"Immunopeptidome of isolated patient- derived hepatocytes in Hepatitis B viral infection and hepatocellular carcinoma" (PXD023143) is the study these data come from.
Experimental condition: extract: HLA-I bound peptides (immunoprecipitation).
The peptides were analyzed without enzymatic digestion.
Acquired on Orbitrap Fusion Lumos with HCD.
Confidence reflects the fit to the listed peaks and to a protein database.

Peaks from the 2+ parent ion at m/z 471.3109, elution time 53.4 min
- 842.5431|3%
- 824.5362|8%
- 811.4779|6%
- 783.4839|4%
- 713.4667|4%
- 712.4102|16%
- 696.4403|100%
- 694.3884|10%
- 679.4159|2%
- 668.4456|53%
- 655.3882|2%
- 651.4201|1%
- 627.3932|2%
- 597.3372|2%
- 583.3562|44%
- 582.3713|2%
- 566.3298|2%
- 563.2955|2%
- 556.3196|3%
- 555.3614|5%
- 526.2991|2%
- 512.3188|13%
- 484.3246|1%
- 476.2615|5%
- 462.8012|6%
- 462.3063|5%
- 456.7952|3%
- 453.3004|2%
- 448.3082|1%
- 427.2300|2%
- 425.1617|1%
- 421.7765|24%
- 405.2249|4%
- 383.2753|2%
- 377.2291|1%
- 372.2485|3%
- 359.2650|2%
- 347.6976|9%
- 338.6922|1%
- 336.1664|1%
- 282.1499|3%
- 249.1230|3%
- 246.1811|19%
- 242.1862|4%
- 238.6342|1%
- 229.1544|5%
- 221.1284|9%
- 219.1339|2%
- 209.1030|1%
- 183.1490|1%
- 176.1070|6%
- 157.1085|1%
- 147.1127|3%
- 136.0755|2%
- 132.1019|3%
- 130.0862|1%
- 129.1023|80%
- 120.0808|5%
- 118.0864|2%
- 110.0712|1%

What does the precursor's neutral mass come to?
A neutral mass of 940.607 Da follows from (m/z − 1.00728) × 2.

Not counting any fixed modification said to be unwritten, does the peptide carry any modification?
None.

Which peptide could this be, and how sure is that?
RILEALKV (0.99)

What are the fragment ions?
118.0864 = y1, 229.1544 = y2-NH3, 242.1862 = int(LK), 246.1811 = y2, 359.2650 = y3, 383.2753 = b3, 462.3063 = prec-H2O++, 462.8012 = prec-NH3++, 484.3246 = a4, 512.3188 = b4, 555.3614 = a5, 566.3298 = b5-NH3, 583.3562 = b5, 668.4456 = a6, 679.4159 = b6-NH3, 696.4403 = b6, 824.5362 = b7

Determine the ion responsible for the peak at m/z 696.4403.
Ion b6 is the peak at m/z 696.4403: the first 6 residues (RILEAL), charge 1+.

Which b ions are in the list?
b3, b4, b5, b6 and b7.

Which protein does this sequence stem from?
E3 ubiquitin-protein transferase RMND5A (RMND5A, Q9H871), residues 159 to 166.

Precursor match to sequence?
The calculated m/z comes out at 471.3108, for an error of +0.3 ppm.